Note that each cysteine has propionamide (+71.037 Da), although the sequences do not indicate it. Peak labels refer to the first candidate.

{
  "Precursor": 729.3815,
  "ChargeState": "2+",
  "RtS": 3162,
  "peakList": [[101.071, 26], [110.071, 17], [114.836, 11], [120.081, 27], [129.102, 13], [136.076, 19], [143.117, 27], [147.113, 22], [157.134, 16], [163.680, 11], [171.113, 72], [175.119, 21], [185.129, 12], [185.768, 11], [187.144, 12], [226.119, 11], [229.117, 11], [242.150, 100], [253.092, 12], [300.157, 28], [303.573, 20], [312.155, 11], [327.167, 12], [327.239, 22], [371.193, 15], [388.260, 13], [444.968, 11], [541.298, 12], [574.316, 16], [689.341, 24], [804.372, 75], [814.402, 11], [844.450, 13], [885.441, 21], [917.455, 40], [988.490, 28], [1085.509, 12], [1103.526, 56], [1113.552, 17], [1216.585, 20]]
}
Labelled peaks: y1 +K at 147.113, y3 +LQ at 388.260, y5 +GE at 574.316, y6 +D at 689.341, y7 +N(deam) at 804.372, y8 +L at 917.455, y9 +A at 988.490, y10 +D at 1103.526, y11 +I at 1216.585, b2 +VA at 171.113, b3 +A at 242.150, b6 +IDA at 541.298, y1-18 at 129.102, y10-18 at 1085.509, a2 at 143.117, internal AI-28 at 157.134, internal AI at 185.129, internal ID at 229.117, internal AID at 300.157, internal ELQ at 371.193, imm Q at 101.071
Match: VAAIDALN(deam)DGELQK (confident, 99%)
Chemical formula: C62H104N16O24; Theoretical neutral mass: 1456.7409 Da; Precursor error: +5.1 ppm; Explained intensity: 69%; Species: Bos taurus; Order not fixed by the main ion series: V1-A2, G10-E11, L12-Q13

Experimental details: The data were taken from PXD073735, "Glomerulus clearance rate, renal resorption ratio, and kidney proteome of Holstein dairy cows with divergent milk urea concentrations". organism=Bos taurus. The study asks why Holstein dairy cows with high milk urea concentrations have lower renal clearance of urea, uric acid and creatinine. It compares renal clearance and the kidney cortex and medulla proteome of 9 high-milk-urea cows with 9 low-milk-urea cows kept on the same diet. Recorded for this sample: strain: German Holstein; material: kidney cortex and medulla; medium: total mixed ration, 15% crude protein. Protease used: trypsin. The experiment used Q Exactive HF as its mass spectrometer.